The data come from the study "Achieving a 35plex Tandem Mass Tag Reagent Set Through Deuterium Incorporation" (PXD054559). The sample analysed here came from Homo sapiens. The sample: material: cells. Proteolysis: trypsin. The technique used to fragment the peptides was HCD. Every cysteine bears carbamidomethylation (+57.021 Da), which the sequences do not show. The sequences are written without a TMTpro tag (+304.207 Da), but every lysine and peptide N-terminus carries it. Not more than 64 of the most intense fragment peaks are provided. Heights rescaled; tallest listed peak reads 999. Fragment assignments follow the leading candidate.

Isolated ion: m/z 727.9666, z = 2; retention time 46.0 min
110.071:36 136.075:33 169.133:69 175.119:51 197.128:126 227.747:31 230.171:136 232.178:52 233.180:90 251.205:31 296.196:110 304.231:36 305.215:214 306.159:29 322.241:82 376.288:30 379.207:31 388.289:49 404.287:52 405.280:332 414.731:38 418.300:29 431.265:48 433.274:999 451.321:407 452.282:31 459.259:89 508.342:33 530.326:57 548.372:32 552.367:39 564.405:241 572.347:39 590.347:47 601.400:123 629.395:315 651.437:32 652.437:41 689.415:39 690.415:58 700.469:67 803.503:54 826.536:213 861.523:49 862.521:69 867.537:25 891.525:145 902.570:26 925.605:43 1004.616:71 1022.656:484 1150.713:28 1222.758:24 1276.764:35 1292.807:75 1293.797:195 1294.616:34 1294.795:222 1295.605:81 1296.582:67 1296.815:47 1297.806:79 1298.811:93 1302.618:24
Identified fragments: y1 +K (451.321), y2 +L (564.405), y4 +VY (826.536), y5 +V (925.605), y6 +P (1022.656), b1 +Q (433.274), b2 +P (530.326), b3 +V (629.395), b5 +VY (891.525), b6 +L (1004.616), a1 (405.280), a3 (601.400), internal PV-CO (169.133), internal PV (197.128), internal PVV (296.196), internal PVVY (459.259), internal PVVYL (572.347), immonium Y (136.075), whole tag (305.215)
Peptide candidates:
1. QPVVYLK [90%]
Mass error: +2.2 ppm; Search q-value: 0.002; Precursor neutral mass: 1453.919 Da; Residues the ladder does not order: V4-Y5